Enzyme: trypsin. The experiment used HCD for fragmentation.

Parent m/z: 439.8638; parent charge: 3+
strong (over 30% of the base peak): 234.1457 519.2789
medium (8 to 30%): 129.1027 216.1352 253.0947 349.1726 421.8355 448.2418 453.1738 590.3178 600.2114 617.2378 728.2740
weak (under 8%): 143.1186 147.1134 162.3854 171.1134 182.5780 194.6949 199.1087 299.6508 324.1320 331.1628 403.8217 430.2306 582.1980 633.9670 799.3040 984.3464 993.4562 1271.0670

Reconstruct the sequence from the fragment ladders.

The precursor is at m/z 439.8638, its charge is 3+, and its neutral mass is 1316.570 Da.

The y series is read from the C-terminus and starts from water plus a proton (19.018):
y1 147.1134: +128.0956 = K
y2 234.1457: +87.0323 = S
y3 349.1726: +115.0269 = D
y4 448.2418: +99.0692 = V
y5 519.2789: +71.0371 = A
y6 590.3178: +71.0389 = A
Between the last y ion and the whole peptide (MH+): 727.26 = a gap, left open

b ions read from the N-terminal end; the starting point is a proton (1.007):
b2 253.0947: +252.0874 = a gap that may be D + H (this step gives no order)
b3 324.1320: +71.0373 = A
b4 453.1738: +129.0418 = E
b5 600.2114: +147.0376 = M(+15.99)
b6 728.2740: +128.0626 = Q
b7 799.3040: +71.0300 = A

That gives (252.0874 Da)AEM(ox)QAAVDSK; these steps do not settle the rest.

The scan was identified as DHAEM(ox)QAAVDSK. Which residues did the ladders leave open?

The gap of 252.0874 is DH, calculated 252.086.
The peptide's calculated mass is 1316.567 Da.

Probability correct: 99%
Annotated peaks: y1 +K at 147.1134 | y2 +S at 234.1457 | y3 +D at 349.1726 | y4 +V at 448.2418 | y5 +A at 519.2789 | y6 +A at 590.3178 | b2 +DH at 253.0947 | b3 +A at 324.1320 | b4 +E at 453.1738 | b5 +M(ox) at 600.2114 | b6 +Q at 728.2740 | b7 +A at 799.3040 | y1-H2O at 129.1027 | y2-H2O at 216.1352 | y3-H2O at 331.1628 | y4-H2O at 430.2306 | b5-H2O at 582.1980 | AV-CO internal at 143.1186 | AV internal at 171.1134